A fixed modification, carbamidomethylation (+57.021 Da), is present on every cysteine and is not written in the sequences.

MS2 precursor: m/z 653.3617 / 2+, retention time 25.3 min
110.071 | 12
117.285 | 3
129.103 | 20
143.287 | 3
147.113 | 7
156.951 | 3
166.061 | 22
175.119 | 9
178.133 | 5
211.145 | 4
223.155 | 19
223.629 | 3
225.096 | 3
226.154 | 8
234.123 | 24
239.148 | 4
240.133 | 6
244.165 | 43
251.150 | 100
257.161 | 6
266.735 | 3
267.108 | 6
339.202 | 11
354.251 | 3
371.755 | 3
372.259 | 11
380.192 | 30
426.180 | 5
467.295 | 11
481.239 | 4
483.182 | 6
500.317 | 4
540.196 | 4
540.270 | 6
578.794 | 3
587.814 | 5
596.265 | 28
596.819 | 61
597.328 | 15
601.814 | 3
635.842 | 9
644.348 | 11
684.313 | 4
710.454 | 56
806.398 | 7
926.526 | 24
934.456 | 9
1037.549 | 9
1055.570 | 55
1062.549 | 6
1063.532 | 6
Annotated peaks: 147.11 -> y1, 244.17 -> y2, 372.26 -> y3, 500.32 -> y4, 710.45 -> y6, 926.53 -> y8, 1055.57 -> y9, 596.82 -> y10²⁺, 251.15 -> b2, 380.19 -> b3, 481.24 -> b4, 596.27 -> b5, 806.40 -> b7, 934.46 -> b8, 1062.55 -> b9, 129.10 -> y1-H2O, 226.15 -> y2-H2O, 354.25 -> y3-H2O, 587.81 -> y10-H2O²⁺, 223.16 -> a2, 644.35 -> parent-H2O²⁺, 211.15 -> int. PL, 257.16 -> int. QK, 267.11 -> int. HE, 339.20 -> int. PLQ, 467.30 -> int. PLQK, 483.18 -> int. HETD, 110.07 -> Imm-H
Putative IDs:
- LHETDPLQKPK [99%]
Modifications: none
Formula: C58H96N16O18
Calculated mass: 1304.7089 Da
Explained intensity: 79%
Bonds covered: 9 of 10
Measured neutral mass: 1304.709 Da

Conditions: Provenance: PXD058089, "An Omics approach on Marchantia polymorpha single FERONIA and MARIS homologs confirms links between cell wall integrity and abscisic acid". Species: Marchantia polymorpha. The sample: run type: fraction series; material: thallus with rhizoids; pooled conditions: Tak-1, Tak-2, Mpfer-1, Mpmri-1; extract: strong cation exchange fractionation; fraction: SCX fraction 8. Protease used: trypsin. Spectra were recorded on Q Exactive Plus using HCD fragmentation.